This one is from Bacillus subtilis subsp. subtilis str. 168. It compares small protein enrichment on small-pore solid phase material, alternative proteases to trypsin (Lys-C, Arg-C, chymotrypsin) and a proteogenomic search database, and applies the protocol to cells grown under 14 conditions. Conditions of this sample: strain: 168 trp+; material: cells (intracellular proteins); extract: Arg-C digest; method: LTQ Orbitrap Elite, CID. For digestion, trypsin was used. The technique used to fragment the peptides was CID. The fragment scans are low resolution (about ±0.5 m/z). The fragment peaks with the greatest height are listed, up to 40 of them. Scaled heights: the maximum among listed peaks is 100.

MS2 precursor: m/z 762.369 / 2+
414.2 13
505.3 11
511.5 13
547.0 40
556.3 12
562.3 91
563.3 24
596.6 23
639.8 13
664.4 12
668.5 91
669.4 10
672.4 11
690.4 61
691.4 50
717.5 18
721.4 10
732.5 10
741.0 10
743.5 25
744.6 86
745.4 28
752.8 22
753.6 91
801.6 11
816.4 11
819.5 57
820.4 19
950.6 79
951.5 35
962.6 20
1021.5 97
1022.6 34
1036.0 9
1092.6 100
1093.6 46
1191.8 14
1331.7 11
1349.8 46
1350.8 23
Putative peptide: GMGSVAAMEKGSKDR - very high
Mods: none
Formula: C60H106N20O22S2
Calculated mass: 1522.7232 Da
Intensity explained: 79%
Bonds covered: 11 of 14
Taxon: Bacillus subtilis
Observed mass: 1522.723 Da
Order taken from the database: G1-M2, S12-D14
Annotated peaks:
414.2 13 b5-H2O
505.3 11 y4
511.5 13 y9++
547.0 40 y10++
556.3 12 b7-H2O
562.3 91 y5
563.3 24 y5 M+1
596.6 23 y11++
639.8 13 y12++
664.4 12 n/a
668.5 91 y13++
669.4 10 n/a
672.4 11 y6-H2O
690.4 61 y6
691.4 50 n/a
717.5 18 n/a
721.4 10 n/a
732.5 10 n/a
741.0 10 n/a
743.5 25 n/a
744.6 86 n/a
745.4 28 n/a
752.8 22 n/a
753.6 91 prec-H2O++
801.6 11 y7-H2O
816.4 11 b9-H2O
819.5 57 y7
820.4 19 y7 M+1
950.6 79 y8
951.5 35 y8 M+1
962.6 20 b10
1021.5 97 y9
1022.6 34 y9 M+1
1036.0 9 n/a
1092.6 100 y10
1093.6 46 y10 M+1
1191.8 14 y11
1331.7 11 b14-H2O
1349.8 46 b14
1350.8 23 b14 M+1